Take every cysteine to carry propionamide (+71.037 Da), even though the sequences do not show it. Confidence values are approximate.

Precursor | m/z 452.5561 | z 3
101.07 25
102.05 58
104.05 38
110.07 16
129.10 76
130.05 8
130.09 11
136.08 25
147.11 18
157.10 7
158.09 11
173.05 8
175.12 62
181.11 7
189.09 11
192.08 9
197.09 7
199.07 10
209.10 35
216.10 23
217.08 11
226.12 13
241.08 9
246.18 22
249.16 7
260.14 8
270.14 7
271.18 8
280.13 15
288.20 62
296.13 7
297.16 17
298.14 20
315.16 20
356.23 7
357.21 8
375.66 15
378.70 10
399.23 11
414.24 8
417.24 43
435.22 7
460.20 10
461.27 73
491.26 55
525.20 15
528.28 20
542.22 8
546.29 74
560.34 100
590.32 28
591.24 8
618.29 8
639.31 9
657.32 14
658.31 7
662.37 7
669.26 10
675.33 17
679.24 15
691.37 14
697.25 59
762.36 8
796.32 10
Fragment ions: 101.07 imm(Q), 110.07 imm(H), 129.10 y1-H2O, 130.09 y1-NH3, 147.11 y1, 181.11 a2, 209.10 b2, 246.18 y2, 296.13 b3, 297.16 internal VSQ-H2O, 315.16 internal VSQ, 356.23 y3-H2O, 357.21 y3-NH3, 414.24 internal VVSQ, 461.27 y4, 525.20 b6, 560.34 y5, 669.26 a8, 679.24 b8-H2O, 697.25 b8, 796.32 b9
Hits:
1. AHSDGGDGVVSQVK, 99%
Modified residues: none | Chemical formula: C55H90N18O22 | Theoretical neutral mass: 1354.6477 Da | Precursor error: -0.9 ppm | Matched intensity: 41% | Bond coverage: 8 of 13 | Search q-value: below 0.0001 | Source protein: Contactin-1 (CNTN1, Q12860) | Position in protein: 978-991 | Neutral mass: 1354.646 Da | Order taken from the database: A1-H2, D4-G6, D7-G8, S11-Q12

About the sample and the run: Sample organism: Homo sapiens. Conditions of this sample: material: brain tissue, Brodmann area 39; extract: sarkosyl-insoluble fraction; clinical group: corticobasal degeneration. The peptides come from proteins digested with trypsin. The peptide ions were fragmented by HCD; the mass spectrometer was Q Exactive HF.